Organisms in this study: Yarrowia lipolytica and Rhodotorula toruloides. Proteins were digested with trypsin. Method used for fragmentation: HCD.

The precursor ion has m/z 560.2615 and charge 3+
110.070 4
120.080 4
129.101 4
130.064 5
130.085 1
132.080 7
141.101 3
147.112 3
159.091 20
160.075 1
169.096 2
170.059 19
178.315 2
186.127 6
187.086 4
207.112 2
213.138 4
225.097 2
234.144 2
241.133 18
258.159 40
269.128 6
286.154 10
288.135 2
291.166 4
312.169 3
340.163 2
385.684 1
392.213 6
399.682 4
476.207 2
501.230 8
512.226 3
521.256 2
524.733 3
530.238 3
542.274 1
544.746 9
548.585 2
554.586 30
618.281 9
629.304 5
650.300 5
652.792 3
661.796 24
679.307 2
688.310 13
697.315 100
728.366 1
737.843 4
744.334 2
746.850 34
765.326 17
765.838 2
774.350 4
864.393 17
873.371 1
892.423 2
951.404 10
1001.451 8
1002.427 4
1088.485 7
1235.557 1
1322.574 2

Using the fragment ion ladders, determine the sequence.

The precursor is at m/z 560.2615, its charge is 3+, and its neutral mass is 1677.763 Da.

We read the y series from the C-terminus, starting from water plus a proton (19.018):
y1 147.112: +128.094 = K
y2 234.144: +87.032 = S
y3 291.166: +57.022 = G
y4 392.213: +101.047 = T
y5 521.256: +129.043 = E
y6 650.300: +129.044 = E
y7 765.326: +115.026 = D
y8 864.393: +99.067 = V
y9 1001.451: +137.058 = H
y10 1088.485: +87.034 = S
y11 1235.557: +147.072 = F
y12 1322.574: +87.017 = S
Gap between the last y ion and the whole peptide (MH+): 356.20 = residues not identified by this step

These steps get as far as [gap 356.20]SFSHVDEETGSK, leaving the gaps open.

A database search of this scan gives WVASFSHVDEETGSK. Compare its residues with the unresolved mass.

356.20 Da is WVA, whose residues add up to 356.185.
Calculated mass 1677.763 Da; observed 1677.763 Da.

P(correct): 99%
Fragment assignments: 147.112 y1, 234.144 y2, 291.166 y3, 392.213 y4, 521.256 y5, 650.300 y6, 765.326 y7, 864.393 y8, 1001.451 y9, 501.230 y9 2+, 1088.485 y10, 544.746 y10 2+, 1235.557 y11, 618.281 y11 2+, 1322.574 y12, 661.796 y12 2+, 697.315 y13 2+, 746.850 y14 2+, 286.154 b2, 129.101 y1-H2O, 130.085 y1-NH3, 652.792 y12-H2O 2+, 688.310 y13-H2O 2+, 737.843 y14-H2O 2+, 258.159 a2, 554.586 parent-NH3 3+, 225.097 SH internal, 110.070 immonium H, 120.080 immonium F, 159.091 immonium W